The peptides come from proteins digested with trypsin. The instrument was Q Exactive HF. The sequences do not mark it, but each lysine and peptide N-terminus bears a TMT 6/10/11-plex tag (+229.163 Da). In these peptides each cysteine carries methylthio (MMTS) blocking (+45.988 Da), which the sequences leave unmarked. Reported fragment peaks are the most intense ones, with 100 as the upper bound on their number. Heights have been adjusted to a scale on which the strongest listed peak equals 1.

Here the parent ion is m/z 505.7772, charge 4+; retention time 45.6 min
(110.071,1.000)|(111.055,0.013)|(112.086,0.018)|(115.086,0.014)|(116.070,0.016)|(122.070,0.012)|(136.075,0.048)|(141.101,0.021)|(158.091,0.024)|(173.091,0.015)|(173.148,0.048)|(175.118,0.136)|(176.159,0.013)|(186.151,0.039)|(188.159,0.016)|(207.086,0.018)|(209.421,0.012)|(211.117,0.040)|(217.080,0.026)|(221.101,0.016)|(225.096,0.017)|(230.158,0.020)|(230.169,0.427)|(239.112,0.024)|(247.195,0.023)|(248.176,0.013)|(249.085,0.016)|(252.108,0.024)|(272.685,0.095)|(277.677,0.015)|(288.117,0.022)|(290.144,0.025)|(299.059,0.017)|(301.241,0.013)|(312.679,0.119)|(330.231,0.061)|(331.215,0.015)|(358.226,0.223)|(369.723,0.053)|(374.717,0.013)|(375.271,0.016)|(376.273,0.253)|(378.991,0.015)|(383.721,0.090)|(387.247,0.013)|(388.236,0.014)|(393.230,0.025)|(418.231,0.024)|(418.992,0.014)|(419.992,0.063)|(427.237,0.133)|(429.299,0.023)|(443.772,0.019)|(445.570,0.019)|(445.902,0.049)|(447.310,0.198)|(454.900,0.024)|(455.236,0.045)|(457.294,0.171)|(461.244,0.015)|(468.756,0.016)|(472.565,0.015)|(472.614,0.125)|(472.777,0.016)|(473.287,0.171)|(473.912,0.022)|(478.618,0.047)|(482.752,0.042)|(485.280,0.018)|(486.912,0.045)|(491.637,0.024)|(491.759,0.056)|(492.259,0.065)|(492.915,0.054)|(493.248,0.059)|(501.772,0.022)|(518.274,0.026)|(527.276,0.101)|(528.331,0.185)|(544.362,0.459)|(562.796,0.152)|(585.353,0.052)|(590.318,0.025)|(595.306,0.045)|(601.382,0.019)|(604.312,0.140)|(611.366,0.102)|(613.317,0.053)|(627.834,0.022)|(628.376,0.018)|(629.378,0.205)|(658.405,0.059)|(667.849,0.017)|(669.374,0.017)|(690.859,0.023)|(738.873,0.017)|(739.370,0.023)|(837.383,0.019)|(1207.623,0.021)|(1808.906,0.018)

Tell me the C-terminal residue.
Lysine, written K.

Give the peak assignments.
imm H (110.071), internal AT (173.091), internal HS-H2O (207.086), internal TH-CO (211.117), internal SE (217.080), internal TH-H2O (221.101), internal HS (225.096), intact tag (230.169), internal TH (239.112), internal HN (252.108), y3^2+ (272.685), internal SEA (288.117), a1 (330.231), b1 (358.226), b5-H2O^2+ (374.717), y1 (376.273), b5^2+ (383.721), b6-H2O^2+ (418.231), b6^2+ (427.237), a2 (429.299), y2 (447.310), b11^3+ (454.900), b2 (457.294), b7-H2O^2+ (482.752), b7^2+ (491.759), b7^2+ isotope (492.259), b12^3+ (492.915), b12^3+ isotope (493.248), b8-H2O^2+ (518.274), b8^2+ (527.276), b3 (528.331), y3 (544.362), b9^2+ (562.796), a4 (601.382), b10-H2O^2+ (604.312), b4-H2O (611.366), b10^2+ (613.317), y10^2+ (627.834), b4 (629.378), y4 (658.405), b12^2+ (738.873), b12^2+ isotope (739.370), b10-H2O (1207.623)

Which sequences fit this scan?
QVATHSEAATHNPAK (confidence 0.99)

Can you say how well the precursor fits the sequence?
By calculation the m/z is 505.7799, which means an error of -5.3 ppm.

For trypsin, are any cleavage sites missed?
No missed cleavages.

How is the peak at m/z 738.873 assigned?
What appears at m/z 738.873 is b12^2+, namely the first 12 residues (QVATHSEAATHN), charge 2+.